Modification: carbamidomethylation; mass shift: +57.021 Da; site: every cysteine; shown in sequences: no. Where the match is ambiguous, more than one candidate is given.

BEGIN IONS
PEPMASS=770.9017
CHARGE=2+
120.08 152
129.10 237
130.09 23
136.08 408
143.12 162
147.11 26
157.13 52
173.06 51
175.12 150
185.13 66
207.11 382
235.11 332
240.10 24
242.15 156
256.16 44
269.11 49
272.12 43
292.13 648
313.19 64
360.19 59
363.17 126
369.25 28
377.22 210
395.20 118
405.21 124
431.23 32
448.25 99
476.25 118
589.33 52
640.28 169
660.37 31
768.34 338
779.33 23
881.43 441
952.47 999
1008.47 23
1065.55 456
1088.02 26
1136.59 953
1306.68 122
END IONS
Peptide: AYGIALALQNMGYR 0.99
Elemental formula: C69H109N19O19S; Calculated mass: 1539.7868 Da; Matched intensity: 86%; Bond coverage: 10 of 13; Neutral mass: 1539.789 Da; Stretches of unproven order: A1-Y2, N10-M11, G12-Y13
Identified fragments: 136.08 is immonium Y; 157.13 is int(IA-CO); 175.12 is y1; 185.13 is int(IA); 207.11 is a2; 235.11 is b2; 242.15 is int(LQ); 256.16 is int(ALA); 292.13 is b3; 313.19 is int(ALQ); 369.25 is int(IALA); 377.22 is a4; 395.20 is y3; 405.21 is b4; 448.25 is a5; 476.25 is b5; 589.33 is b6; 640.28 is y5; 660.37 is b7; 768.34 is y6; 881.43 is y7; 952.47 is y8; 1065.55 is y9; 1136.59 is y10; 1306.68 is y12

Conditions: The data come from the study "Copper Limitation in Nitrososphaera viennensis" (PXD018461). The sample material stems from Nitrososphaera viennensis EN76. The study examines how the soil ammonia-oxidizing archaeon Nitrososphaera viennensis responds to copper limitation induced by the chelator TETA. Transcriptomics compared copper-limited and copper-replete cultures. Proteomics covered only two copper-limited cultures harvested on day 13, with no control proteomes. The sample: strain: EN76; material: cells; treatment: copper limitation (TETA chelator); time: 13 days; extract: TRIzol protein extract. Digestion was done with trypsin. The mass spectrometer was Q Exactive Plus. Fragments with a clear isotope pattern were recalculated as singly charged ions.